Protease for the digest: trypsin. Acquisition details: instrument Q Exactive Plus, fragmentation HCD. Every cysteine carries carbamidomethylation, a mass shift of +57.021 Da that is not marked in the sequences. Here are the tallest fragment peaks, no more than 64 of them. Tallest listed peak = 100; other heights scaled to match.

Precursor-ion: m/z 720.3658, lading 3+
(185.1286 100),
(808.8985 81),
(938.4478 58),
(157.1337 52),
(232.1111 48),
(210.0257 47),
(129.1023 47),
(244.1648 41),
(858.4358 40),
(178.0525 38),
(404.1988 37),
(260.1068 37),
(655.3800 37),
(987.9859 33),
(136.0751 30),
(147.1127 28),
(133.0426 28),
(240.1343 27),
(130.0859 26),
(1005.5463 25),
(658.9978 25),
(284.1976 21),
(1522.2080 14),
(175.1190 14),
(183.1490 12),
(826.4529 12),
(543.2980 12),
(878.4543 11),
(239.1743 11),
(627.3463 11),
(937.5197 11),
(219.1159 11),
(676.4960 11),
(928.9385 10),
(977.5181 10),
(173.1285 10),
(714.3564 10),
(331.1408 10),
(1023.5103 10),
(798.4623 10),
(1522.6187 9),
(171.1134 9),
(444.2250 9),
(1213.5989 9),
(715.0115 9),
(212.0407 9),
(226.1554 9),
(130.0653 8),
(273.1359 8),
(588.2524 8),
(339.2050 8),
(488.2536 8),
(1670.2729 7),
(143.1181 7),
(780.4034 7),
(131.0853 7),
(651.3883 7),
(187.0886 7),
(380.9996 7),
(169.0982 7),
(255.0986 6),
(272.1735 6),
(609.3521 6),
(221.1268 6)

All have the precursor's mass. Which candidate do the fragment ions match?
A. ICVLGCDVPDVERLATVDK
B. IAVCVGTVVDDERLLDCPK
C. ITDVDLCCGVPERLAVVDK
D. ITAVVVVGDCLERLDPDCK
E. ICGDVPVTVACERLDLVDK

IAVCVGTVVDDERLLDCPK (B).

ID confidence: 0.99
Peak identities: b2 at 185.1286; y14^2 at 808.8985; y16^2 at 938.4478; a2 at 157.1337; int. VC-28 at 232.1111; y1-18 at 129.1023; y2 at 244.1648; y15^2 at 858.4358; y3 at 404.1988; int. VC at 260.1068; y17^2 at 987.9859; y1 at 147.1127; imm. C(cam) at 133.0426; y1-17 at 130.0859; y17^3 at 658.9978; b3 at 284.1976; b5 at 543.2980; b16^2 at 878.4543; parent-18^3 at 714.3564; int. AVC at 331.1408; y18^2 at 1023.5103; int. AV at 171.1134; b4 at 444.2250; y2-18 at 226.1554; int. AV-28 at 143.1181; y13^2 at 780.4034